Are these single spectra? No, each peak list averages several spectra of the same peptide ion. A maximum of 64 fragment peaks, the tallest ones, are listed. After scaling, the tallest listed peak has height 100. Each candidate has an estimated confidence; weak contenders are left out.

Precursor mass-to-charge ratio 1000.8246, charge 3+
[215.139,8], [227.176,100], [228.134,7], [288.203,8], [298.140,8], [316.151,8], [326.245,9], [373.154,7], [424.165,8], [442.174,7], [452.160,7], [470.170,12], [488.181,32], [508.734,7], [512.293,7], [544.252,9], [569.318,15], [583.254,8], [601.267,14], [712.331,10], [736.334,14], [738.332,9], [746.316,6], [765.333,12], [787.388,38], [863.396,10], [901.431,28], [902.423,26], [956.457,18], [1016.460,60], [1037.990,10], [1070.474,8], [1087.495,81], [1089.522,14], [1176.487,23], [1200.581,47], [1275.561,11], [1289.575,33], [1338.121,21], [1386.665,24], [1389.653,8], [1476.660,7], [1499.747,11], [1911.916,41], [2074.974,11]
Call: IIVPGMSDIYPAEDLWLANN[+0.9840]SMGSHLR [80%] / IIVPGMSDIYPAEDLWLAN[+0.9840]NSMGSHLR [20%]
Positional isomers that this scan does not fully resolve.
From protein: Ribosomal protein S12 methylthiotransferase accessory factor YcaO (ycaO, P75838)
Location: 385-411
Protein's organism: Escherichia coli
Matched peaks (top candidate):
- y2, 288.203
- y4, 512.293
- y5, 569.318
- y7, 787.388
- y8, 902.423
- y9, 1016.460
- y9 2+, 508.734
- y10, 1087.495
- y10 2+, 544.252
- y11, 1200.581
- y13, 1499.747
- y17, 1911.916
- y17 2+, 956.457
- y18, 2074.974
- y18 2+, 1037.990
- y23 2+, 1289.575
- y24 2+, 1338.121
- b2, 227.176
- b3, 326.245
- y10-NH3, 1070.474
- y15-H2O 2+, 863.396
- internal PAE, 298.140
- internal SDI, 316.151
- internal PGMS, 373.154
- internal PGMSD, 488.181
- internal PGMSDI, 601.267
- internal PAEDLW, 712.331

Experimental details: organism=Escherichia coli. Tandem mass spectra were obtained by HCD.